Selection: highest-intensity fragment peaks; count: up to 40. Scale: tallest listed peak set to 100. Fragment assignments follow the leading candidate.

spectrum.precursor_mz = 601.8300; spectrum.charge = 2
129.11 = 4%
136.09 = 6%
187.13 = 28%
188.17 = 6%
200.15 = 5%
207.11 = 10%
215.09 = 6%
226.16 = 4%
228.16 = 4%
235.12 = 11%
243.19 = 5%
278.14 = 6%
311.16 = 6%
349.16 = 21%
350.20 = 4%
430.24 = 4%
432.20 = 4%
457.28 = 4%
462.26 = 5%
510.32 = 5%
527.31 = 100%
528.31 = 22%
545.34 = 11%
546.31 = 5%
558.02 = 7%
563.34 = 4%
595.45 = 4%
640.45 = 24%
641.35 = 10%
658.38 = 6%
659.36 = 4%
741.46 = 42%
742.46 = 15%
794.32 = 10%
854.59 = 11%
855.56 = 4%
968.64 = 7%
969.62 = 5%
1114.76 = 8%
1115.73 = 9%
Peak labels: [(430.24, "y4"), (527.31, "y5"), (640.45, "y6"), (741.46, "y7"), (854.59, "y8"), (968.64, "y9"), (235.12, "b2"), (349.16, "b3"), (462.26, "b4"), (563.34, "b5"), (215.09, "y2-NH3"), (510.32, "y5-NH3"), (545.34, "b5-H2O"), (658.38, "b6-H2O"), (207.11, "a2"), (136.09, "Imm-Y"), (350.20, "b3 iso1"), (528.31, "y5 iso1"), (641.35, "y6 iso1"), (742.46, "y7 iso1"), (855.56, "y8 iso1"), (969.62, "y9 iso1")]
Likeliest peptide: AYNLTIPPTGR, probability 0.99
Molecular formula: C54H87N15O16
Mass error: -0.1 ppm
Matched intensity: 73%
Source protein: Transcription termination factor Rho (rho, B8I1N0)
Residues: 535-545
Residues the ladder does not order: A1-Y2, P8-R11

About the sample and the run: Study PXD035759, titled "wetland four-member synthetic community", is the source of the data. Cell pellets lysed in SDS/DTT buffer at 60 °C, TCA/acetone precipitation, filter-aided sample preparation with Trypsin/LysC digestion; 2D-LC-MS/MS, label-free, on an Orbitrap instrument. Conditions of this sample: organism: Ruminiclostridium cellulolyticum + Desulfovibrio vulgaris + Methanospirillum hungatei + Methanosaeta concilii; strain: H10 + Hildenborough + JF-1 + GP6; material: cells (quad-culture cell pellet); medium: modified VM medium with 10 g/L cellulose. The protease here was trypsin. Peptides were fragmented with HCD and the spectra were recorded on LTQ Orbitrap Elite. Low-resolution MS/MS; allow 0.5 m/z on fragment masses.